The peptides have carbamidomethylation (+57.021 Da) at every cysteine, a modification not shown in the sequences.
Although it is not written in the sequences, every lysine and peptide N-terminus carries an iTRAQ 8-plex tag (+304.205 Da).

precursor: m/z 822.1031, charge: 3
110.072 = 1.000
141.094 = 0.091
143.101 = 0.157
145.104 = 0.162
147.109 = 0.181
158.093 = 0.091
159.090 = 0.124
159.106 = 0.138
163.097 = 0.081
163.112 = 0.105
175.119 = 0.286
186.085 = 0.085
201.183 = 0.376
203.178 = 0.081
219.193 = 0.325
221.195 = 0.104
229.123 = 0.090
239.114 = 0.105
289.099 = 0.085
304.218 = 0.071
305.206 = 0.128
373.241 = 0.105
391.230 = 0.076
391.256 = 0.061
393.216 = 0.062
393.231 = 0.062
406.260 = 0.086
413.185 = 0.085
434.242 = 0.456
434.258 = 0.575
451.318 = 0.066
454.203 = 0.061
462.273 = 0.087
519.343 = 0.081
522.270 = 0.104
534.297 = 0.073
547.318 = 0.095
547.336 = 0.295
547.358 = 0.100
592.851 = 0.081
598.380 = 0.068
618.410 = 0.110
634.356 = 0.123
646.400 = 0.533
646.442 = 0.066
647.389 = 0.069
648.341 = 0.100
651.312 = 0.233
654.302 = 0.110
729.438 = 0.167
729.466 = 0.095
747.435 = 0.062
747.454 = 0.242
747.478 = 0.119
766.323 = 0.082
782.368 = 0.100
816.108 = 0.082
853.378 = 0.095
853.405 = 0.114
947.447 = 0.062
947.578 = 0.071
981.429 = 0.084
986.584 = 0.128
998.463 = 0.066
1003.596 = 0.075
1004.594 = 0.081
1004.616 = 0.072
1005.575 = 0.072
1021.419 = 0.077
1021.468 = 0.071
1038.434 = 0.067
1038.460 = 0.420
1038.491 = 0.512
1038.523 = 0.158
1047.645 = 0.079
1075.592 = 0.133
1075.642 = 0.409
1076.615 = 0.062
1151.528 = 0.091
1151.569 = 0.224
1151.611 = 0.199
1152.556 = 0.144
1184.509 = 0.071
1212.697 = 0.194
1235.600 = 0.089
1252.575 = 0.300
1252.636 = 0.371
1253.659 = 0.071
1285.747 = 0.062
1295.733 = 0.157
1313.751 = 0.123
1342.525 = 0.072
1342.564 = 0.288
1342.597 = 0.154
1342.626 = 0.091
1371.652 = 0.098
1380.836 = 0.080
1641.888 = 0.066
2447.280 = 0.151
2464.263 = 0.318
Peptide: ELVTLSGAHTIGQAQCTAFR
P(correct): 99%
Modified residues: only the fixed ones
Elemental formula: C99[13C]7H174N31[15N]O33S
Theoretical neutral mass: 2463.2847 Da
Mass error: +1.1 ppm
Explained intensity: 45%
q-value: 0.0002
Labelled peaks: imm H (110.072), b1 (434.258), b3 (646.400), y9 (1038.491), b8 (1075.642), y11 (1252.636), b2 (547.336), y1 (175.119), b4 (747.454), y10 (1151.569), b9 (1212.697), b4-H2O (729.438), b10-H2O (1295.733), b7-H2O (986.584), b10 (1313.751), y7 (853.405), a3 (618.410), y5 (654.302), internal HT (239.114), y6 (782.368), y12-H2O (1371.652), y1-NH3 (158.093), y11-NH3 (1235.600), a1 (406.260), internal QC (289.099), parent-H2O+++ (816.108), b7 (1004.594), a2 (519.343), a8 (1047.645), y9-NH3 (1021.468), b6 (947.578), y3 (393.231), a10 (1285.747)

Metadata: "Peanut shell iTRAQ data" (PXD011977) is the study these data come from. The sample originates from Arachis hypogaea. Conditions of this sample: run type: fraction series; material: shell; extract: high-pH reversed-phase peptide fraction; itraq channels: mixed treatment conditions. The protease used was trypsin. MS instrument: TripleTOF 5600.